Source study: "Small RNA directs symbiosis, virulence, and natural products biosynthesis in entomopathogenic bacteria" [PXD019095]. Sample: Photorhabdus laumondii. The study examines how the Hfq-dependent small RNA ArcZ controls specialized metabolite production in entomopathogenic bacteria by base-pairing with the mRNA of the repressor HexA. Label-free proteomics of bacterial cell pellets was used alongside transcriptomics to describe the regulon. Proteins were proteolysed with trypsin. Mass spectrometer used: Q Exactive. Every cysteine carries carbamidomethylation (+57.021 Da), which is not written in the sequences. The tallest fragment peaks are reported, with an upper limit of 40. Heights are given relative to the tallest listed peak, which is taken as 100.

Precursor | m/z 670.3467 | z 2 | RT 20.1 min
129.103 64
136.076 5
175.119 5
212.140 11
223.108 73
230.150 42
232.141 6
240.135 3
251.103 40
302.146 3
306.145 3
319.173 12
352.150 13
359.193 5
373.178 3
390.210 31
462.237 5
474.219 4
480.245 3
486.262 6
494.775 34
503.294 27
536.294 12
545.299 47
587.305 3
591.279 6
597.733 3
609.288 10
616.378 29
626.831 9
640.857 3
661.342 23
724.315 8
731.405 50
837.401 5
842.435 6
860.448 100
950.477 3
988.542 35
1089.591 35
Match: SYTKEDLIASGR
ID confidence: 0.99
Other possibilities: none in contention
Mods: none | Calculated monoisotopic mass: 1338.6779 Da | Error: +0.7 ppm | Intensity explained: 90% | Backbone bonds with an ion: 11 of 11 | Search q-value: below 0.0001 | Measured neutral mass: 1338.679 Da
Fragment matches: y1 = 175.119; y2 = 232.141; y3 = 319.173; y4 = 390.210; y5 = 503.294; y6 = 616.378; y7 = 731.405; y8 = 860.448; y9 = 988.542; y9^2 = 494.775; y10 = 1089.591; y10^2 = 545.299; y11^2 = 626.831; b2 = 251.103; b3 = 352.150; b4 = 480.245; b5 = 609.288; b6 = 724.315; b7 = 837.401; b8 = 950.477; y3-NH3 = 302.146; y5-NH3 = 486.262; y8-H2O = 842.435; y10-H2O^2 = 536.294; b4-H2O = 462.237; b5-H2O = 591.279; a2 = 223.108; prec-H2O^2 = 661.342; int TK-H2O = 212.140; int TK = 230.150; int TKE = 359.193; int KED = 373.178; int TKED = 474.219; Y immonium = 136.076